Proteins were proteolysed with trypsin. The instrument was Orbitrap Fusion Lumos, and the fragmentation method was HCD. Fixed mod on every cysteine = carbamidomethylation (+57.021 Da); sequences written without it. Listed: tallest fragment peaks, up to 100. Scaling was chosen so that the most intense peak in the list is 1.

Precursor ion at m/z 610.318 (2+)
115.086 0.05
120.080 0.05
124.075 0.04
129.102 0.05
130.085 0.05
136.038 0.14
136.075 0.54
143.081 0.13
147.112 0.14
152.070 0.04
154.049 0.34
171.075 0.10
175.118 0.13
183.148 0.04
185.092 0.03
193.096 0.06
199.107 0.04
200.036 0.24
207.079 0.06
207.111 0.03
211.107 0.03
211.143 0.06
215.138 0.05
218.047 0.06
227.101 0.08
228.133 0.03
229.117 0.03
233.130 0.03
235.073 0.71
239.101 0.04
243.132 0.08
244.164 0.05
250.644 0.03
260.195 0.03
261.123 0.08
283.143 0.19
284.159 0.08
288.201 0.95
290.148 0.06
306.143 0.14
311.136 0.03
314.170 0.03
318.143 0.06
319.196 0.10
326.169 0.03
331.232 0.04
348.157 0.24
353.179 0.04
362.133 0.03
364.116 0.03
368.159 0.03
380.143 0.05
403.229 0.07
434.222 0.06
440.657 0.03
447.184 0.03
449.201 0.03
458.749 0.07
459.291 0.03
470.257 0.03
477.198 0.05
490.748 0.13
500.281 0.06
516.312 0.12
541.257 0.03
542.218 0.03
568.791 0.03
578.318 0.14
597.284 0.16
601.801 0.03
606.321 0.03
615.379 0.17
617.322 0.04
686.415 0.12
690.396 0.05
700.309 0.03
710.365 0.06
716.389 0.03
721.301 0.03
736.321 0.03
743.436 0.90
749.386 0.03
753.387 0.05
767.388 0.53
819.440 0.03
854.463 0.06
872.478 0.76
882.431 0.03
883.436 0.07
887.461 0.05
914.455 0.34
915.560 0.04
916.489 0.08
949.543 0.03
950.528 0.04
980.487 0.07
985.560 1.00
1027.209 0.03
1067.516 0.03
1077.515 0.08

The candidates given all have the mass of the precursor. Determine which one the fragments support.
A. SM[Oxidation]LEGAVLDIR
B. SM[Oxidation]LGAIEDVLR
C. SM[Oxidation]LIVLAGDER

Option A, SM[Oxidation]LEGAVLDIR. The b and y ions that match come to 12 for A, 6 for B and 6 for C.

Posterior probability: 0.99
Peak annotations: b2-64 171.075, y1 175.118, a2 207.079, int. LE-28 215.138, int. GAV 228.133, int. LD 229.117, int. M[Oxidation]L-28 233.130, b2 235.073, int. LE 243.132, int. M[Oxidation]L 261.123, b3-64 284.159, y2 288.201, b3 348.157, y3 403.229, a4 449.201, b4 477.198, y4 516.312, b6-64 541.257, prec-64(2+) 578.318, prec-17(2+) 601.801, y5 615.379, y6 686.415, y7 743.436, y8-18 854.463, y8 872.478, y9 985.560